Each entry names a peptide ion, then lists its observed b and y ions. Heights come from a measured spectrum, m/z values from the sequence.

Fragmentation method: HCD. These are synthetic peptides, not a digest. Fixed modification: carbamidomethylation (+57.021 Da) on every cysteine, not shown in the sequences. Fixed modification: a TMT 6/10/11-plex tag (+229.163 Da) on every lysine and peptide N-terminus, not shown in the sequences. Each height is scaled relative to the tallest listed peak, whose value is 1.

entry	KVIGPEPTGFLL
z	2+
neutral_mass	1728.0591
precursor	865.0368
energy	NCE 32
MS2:
245.186 : 0.11 y2
541.852 : 0.58 b6++
587.428 : 0.12 b1
590.379 : 0.16 b7++
640.903 : 0.32 b8++
647.376 : 0.23 y6
669.413 : 1.00 b9++
686.497 : 0.14 b2
742.948 : 0.99 b10++
799.490 : 0.26 b11++
856.602 : 0.08 b4
873.472 : 0.02 y8
930.493 : 0.03 y9
1082.697 : 0.22 b6
1280.798 : 0.01 b8
1337.819 : 0.02 b9
1484.888 : 0.01 b10

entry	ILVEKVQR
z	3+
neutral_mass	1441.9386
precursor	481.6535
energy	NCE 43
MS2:
175.119 : 0.93 y1
303.178 : 0.13 y2
343.254 : 0.64 b1
380.256 : 0.19 y4++
402.246 : 0.09 y3
444.777 : 0.04 y5++
456.338 : 0.70 b2
494.311 : 0.13 y6++
521.357 : 1.00 b5++
550.853 : 0.39 y7++
555.407 : 0.44 b3
570.891 : 0.18 b6++
634.921 : 0.20 b7++
684.449 : 0.31 b4
759.504 : 0.05 y4
888.546 : 0.10 y5
987.615 : 0.09 y6
1100.699 : 0.09 y7

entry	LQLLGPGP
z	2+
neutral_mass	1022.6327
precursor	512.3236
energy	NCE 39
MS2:
116.071 : 0.47 y1
173.092 : 0.46 y2
270.145 : 0.51 y3
327.166 : 0.17 y4
343.254 : 0.23 b1
471.313 : 0.91 b2
584.397 : 1.00 b3
697.481 : 0.56 b4
754.502 : 0.79 b5
908.577 : 0.06 b7

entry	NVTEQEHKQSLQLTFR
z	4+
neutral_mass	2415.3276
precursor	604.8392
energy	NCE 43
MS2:
175.119 : 0.85 y1
322.187 : 0.18 y2
344.213 : 1.00 b1
423.235 : 0.32 y3
443.282 : 0.93 b2
475.601 : 0.26 b8+++
496.295 : 0.05 y10+++
518.288 : 0.26 b9+++
534.270 : 0.22 b7++
536.319 : 0.34 y4
544.329 : 0.65 b3
547.298 : 0.19 b10+++
584.993 : 0.06 b11+++
627.679 : 0.07 b12+++
664.378 : 0.34 y5
665.374 : 0.13 b13+++
673.372 : 0.67 b4
675.409 : 0.41 y9++
712.899 : 0.04 b8++
743.938 : 0.19 y10++
776.928 : 0.03 b9++
777.462 : 0.19 y6
801.430 : 0.34 b5
808.460 : 0.06 y11++
864.494 : 0.30 y7
872.489 : 0.04 y12++
930.473 : 0.35 b6
937.010 : 0.03 y13++
987.534 : 0.02 y14++
992.552 : 0.21 y8
1067.532 : 0.03 b7

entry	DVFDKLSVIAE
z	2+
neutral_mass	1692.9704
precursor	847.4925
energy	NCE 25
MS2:
148.060 : 0.01 y1
219.098 : 0.02 y2
332.182 : 0.02 y3
345.197 : 0.08 b1
444.266 : 0.05 b2
532.313 : 0.04 b5++
588.855 : 0.11 b6++
591.334 : 0.03 b3
632.371 : 0.15 b7++
681.905 : 0.59 b8++
706.361 : 0.22 b4
738.447 : 1.00 b9++
773.966 : 0.73 b10++
988.624 : 0.14 y7
1103.651 : 0.01 y8
1176.703 : 0.01 b6
1250.719 : 0.02 y9
1349.788 : 0.02 y10
1362.803 : 0.01 b8

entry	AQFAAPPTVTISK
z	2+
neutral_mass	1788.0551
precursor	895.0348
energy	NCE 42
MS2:
301.207 : 0.68 b1
376.276 : 0.33 y1
429.266 : 0.98 b2
463.308 : 0.50 y2
487.808 : 0.01 y7++
536.334 : 0.06 y8++
576.334 : 0.79 b3
647.371 : 1.00 b4
677.440 : 0.26 y4
718.409 : 0.50 b5
776.508 : 0.08 y5
815.461 : 0.02 b6
877.556 : 0.06 y6
974.608 : 0.11 y7
1071.661 : 0.22 y8
1142.698 : 0.02 y9

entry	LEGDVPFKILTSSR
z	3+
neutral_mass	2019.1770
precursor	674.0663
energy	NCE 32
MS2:
175.119 : 0.11 y1
262.151 : 0.02 y2
343.254 : 0.10 b1
349.183 : 0.02 y3
450.231 : 0.03 y4
472.297 : 0.08 b2
517.332 : 0.03 y7++
529.318 : 0.01 b3
563.315 : 0.04 y5
639.393 : 0.25 y9++
644.345 : 0.61 b4
672.900 : 0.17 b8++
676.399 : 0.04 y6
688.927 : 1.00 y10++
729.442 : 0.13 b9++
743.414 : 0.14 b5
746.440 : 0.01 y11++
774.951 : 0.13 y12++
785.984 : 0.13 b10++
836.508 : 0.06 b11++
839.472 : 0.15 y13++
840.466 : 0.02 b6
880.024 : 0.03 b12++
923.540 : 0.10 b13++
1033.657 : 0.01 y7
1277.778 : 0.02 y9

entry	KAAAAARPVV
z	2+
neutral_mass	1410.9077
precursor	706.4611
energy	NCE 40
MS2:
217.155 : 0.04 y2
314.207 : 0.18 y3
436.292 : 0.38 b5++
470.309 : 0.03 y4
471.810 : 0.19 b6++
541.346 : 1.00 y5
549.861 : 0.71 b7++
587.428 : 0.26 b1
598.387 : 0.04 b8++
612.383 : 0.05 y6
647.922 : 0.08 b9++
658.465 : 0.11 b2
683.420 : 0.06 y7
729.502 : 0.10 b3
754.457 : 0.06 y8
800.539 : 0.18 b4
825.494 : 0.24 y9
871.577 : 0.19 b5
942.614 : 0.20 b6